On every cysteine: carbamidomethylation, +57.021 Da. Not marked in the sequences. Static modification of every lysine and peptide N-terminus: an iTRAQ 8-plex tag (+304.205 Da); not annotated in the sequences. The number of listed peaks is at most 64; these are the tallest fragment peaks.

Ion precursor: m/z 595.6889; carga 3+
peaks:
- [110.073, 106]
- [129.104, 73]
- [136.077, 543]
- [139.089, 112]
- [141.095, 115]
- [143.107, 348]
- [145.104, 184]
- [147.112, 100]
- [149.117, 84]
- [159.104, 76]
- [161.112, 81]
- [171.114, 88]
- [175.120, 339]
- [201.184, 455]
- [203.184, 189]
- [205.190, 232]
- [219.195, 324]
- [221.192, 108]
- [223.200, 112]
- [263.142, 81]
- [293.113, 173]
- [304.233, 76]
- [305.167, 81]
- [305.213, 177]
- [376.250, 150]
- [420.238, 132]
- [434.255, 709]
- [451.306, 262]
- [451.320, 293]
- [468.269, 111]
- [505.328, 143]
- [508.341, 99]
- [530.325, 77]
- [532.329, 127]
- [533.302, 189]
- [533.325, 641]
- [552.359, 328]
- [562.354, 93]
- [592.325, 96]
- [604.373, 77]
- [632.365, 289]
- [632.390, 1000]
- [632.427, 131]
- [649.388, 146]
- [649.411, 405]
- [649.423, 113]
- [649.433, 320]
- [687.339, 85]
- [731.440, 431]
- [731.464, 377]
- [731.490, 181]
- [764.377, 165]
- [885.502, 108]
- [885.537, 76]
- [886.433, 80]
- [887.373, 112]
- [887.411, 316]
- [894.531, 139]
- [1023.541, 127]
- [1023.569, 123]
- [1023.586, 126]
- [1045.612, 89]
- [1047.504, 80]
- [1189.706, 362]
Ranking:
- EVVVYEIPTK (prob. 99%)
Elemental formula: C69[13C]14H137N17[15N]2O23 | Calculated mass: 1784.0545 Da | Precursor mass error: -5.4 ppm | Intensity explained: 35% | Bonds covered: 9 of 9 | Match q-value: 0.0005 | Protein: Valine--tRNA ligase, mitochondrial (VARS2, A0ABI7YC56) | Protein positions: 80-89 | Organism: Felis catus | Order not fixed by the main ion series: none
Ions assigned: y1 (451.32), y2 (552.36), y3 (649.42), b1 (434.26), b2 (533.33), b3 (632.39), b4 (731.46), b5 (894.53), b6 (1023.57), a2 (505.33), imm. Y (136.08), intact tag (305.21)

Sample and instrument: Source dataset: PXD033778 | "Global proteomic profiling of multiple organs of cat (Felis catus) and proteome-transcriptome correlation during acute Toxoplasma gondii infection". Derived from Felis catus. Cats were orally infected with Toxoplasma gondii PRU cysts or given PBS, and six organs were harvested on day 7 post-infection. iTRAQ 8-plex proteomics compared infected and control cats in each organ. Conditions of this sample: time: 7 days post-infection. Proteins were subjected to digestion with trypsin. Instrument: TripleTOF 5600.